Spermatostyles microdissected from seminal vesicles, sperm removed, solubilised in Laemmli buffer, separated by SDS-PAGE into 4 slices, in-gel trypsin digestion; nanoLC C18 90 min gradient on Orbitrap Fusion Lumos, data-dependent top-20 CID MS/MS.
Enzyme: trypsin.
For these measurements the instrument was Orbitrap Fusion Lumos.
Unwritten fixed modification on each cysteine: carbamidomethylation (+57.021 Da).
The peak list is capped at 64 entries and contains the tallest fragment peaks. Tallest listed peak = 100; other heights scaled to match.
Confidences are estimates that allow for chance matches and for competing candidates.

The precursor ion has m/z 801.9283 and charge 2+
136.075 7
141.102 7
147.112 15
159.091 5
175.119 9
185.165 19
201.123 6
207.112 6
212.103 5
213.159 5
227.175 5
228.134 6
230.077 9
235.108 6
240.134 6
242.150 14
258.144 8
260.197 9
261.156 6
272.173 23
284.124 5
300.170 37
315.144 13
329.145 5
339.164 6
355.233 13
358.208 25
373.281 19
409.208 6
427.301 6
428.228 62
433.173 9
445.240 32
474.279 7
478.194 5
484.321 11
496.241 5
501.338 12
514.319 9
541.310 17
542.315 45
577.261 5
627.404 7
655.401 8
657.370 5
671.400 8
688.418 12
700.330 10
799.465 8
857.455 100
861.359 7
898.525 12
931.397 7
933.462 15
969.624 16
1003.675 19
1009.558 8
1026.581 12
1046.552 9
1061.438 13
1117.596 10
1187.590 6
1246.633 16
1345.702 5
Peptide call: GVTVEALSEKDWLR (prob. 90%)
Elemental formula: C71H115N19O23
Bonds covered: 7 of 13
Matched peaks:
136.075 7 none
141.102 7 none
147.112 15 none
159.091 5 immonium W
175.119 9 y1
185.165 19 none
201.123 6 none
207.112 6 none
212.103 5 none
213.159 5 none
227.175 5 none
228.134 6 none
230.077 9 none
235.108 6 none
240.134 6 b3-H2O
242.150 14 none
258.144 8 b3
260.197 9 none
261.156 6 none
272.173 23 none
284.124 5 none
300.170 37 none
315.144 13 none
329.145 5 none
339.164 6 none
355.233 13 none
358.208 25 none
373.281 19 none
409.208 6 none
427.301 6 none
428.228 62 none
433.173 9 none
445.240 32 none
474.279 7 y3
478.194 5 none
484.321 11 none
496.241 5 none
501.338 12 none
514.319 9 none
541.310 17 none
542.315 45 none
577.261 5 none
627.404 7 none
655.401 8 none
657.370 5 none
671.400 8 none
688.418 12 none
700.330 10 none
799.465 8 none
857.455 100 none
861.359 7 none
898.525 12 none
931.397 7 none
933.462 15 y7
969.624 16 none
1003.675 19 none
1009.558 8 none
1026.581 12 none
1046.552 9 y8
1061.438 13 none
1117.596 10 y9
1187.590 6 none
1246.633 16 y10
1345.702 5 y11